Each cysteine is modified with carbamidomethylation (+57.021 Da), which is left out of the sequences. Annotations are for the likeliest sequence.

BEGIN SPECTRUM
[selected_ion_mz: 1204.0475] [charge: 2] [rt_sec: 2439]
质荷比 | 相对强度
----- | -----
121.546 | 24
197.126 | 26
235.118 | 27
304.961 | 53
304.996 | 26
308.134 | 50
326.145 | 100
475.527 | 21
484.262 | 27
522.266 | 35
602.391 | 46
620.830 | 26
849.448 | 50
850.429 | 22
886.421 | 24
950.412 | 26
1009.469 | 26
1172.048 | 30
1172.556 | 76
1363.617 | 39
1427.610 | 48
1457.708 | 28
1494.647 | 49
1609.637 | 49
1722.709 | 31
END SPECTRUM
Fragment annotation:
mz,ion
950.41,y9
1427.61,y13
326.15,b3 +TSH
522.27,b5 +PV
849.45,b8 +VID
886.42,y9-64
1363.62,y13-64
1494.65,y14-64
308.13,b3-18
1172.05,p-64^2
1172.56,p-64^2 13C
Match: TSHPVVIDMPEHNPGQM[+15.9949]GGTMR 35%; alternatively TSHPVVIDMPEHNPGQMGGTM[+15.9949]R 25%
Positional isomers that this scan does not fully resolve.
Measured neutral mass: 2406.080 Da

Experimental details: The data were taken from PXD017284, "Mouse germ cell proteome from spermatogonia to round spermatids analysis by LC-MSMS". The biological source of the sample is Mus musculus. Recorded for this sample: material: male germ cells; fraction: fraction 2. Protease: trypsin. Spectra from Q Exactive HF, fragmentation method HCD.